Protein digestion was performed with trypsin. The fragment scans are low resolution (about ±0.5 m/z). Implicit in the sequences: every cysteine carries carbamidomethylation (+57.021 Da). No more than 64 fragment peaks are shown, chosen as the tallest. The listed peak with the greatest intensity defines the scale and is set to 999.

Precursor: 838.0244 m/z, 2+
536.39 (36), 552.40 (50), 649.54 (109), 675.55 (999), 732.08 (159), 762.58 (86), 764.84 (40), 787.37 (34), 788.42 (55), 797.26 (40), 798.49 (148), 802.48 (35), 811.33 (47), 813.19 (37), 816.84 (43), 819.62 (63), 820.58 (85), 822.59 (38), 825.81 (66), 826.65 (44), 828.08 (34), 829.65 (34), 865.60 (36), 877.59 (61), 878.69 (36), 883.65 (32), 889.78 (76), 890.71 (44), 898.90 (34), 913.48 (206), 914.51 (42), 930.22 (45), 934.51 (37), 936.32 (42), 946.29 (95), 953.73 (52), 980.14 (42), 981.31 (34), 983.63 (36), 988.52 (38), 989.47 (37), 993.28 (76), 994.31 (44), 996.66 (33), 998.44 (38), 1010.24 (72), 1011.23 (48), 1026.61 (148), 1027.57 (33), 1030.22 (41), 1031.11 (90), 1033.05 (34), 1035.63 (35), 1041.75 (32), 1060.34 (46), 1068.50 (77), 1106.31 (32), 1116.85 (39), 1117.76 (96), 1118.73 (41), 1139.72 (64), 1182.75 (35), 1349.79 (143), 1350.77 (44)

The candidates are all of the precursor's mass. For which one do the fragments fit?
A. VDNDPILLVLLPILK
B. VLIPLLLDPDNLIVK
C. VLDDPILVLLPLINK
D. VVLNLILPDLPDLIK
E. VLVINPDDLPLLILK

The answer is B, VLIPLLLDPDNLIVK. Matched b and y ions by option: 1 for A, 12 for B, 3 for C, 2 for D and 2 for E.

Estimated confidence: 99%
Annotation:
| m/z | ion |
|---|---|
| 536.39 | b5 |
| 649.54 | b6 |
| 675.55 | y12^2+ |
| 732.08 | y13^2+ |
| 762.58 | b7 |
| 798.49 | y7 |
| 877.59 | b8 |
| 878.69 | b8 13C |
| 913.48 | y8 |
| 914.51 | y8 13C |
| 1026.61 | y9 |
| 1027.57 | y9 13C |
| 1139.72 | y10 |
| 1349.79 | y12 |
| 1350.77 | y12 13C |